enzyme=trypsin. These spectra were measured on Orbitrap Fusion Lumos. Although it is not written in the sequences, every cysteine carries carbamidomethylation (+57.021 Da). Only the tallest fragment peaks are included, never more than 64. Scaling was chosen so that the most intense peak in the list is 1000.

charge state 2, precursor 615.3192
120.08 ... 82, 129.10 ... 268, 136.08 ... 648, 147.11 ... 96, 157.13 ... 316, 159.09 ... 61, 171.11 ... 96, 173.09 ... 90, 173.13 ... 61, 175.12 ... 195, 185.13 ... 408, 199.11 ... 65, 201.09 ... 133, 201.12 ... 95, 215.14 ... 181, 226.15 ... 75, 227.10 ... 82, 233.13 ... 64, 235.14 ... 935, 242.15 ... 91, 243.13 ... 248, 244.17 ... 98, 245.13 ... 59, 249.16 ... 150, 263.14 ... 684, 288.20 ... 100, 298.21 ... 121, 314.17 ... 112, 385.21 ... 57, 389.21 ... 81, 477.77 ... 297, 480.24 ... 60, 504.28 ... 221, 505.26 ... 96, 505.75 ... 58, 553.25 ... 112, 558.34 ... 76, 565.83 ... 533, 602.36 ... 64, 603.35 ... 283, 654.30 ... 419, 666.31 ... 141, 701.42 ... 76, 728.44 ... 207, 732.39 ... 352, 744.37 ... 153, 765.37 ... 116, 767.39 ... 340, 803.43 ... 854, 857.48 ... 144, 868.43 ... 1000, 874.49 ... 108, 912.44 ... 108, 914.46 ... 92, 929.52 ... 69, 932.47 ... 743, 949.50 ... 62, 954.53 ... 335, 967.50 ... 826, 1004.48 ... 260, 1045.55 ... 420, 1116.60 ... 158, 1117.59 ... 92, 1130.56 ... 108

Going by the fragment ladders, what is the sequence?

Converting the precursor at m/z 615.3192 (2+) to neutral mass gives 1228.624 Da.

For the y series, read from the C-terminus and start from water plus a proton (19.018):
y1 175.12: +156.10 = R
y? 553.25: +378.13 = an unread stretch
y? 654.30: +101.05 = T
y? 767.39: +113.09 = L/I
y? 868.43: +101.04 = T
y? 967.50: +99.07 = V
y? 1130.56: +163.06 = Y
From the final y ion to the full peptide (MH+): 99.07 = V

What the steps support is VYVTLT<378.13>R; they leave the rest open. Any L could be I.

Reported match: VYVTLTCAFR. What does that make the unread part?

Gap 378.13 -> C[+57.0215]AF (378.136)
The whole peptide comes to 1228.627 Da, against 1228.624 measured.

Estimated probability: 99%
Marked peaks: 868.43 = y7 | 235.14 = a2 | 967.50 = y8 | 263.14 = b2 | 136.08 = immonium Y | 654.30 = y5 | 767.39 = y6 | 175.12 = y1 | 553.25 = y4 | 1130.56 = y9 | 120.08 = immonium F | 245.13 = b2-H2O
Further peaks fit a co-eluting peptide: LALEAEVSELR/2 at m/z 615.34, with 185.13 = b2 | 288.20 = y2 | 298.21 = b3 | 504.28 = y4 | 603.35 = y5 | 732.39 = y6 | 803.43 = y7 | 932.47 = y8 | 1045.55 = y9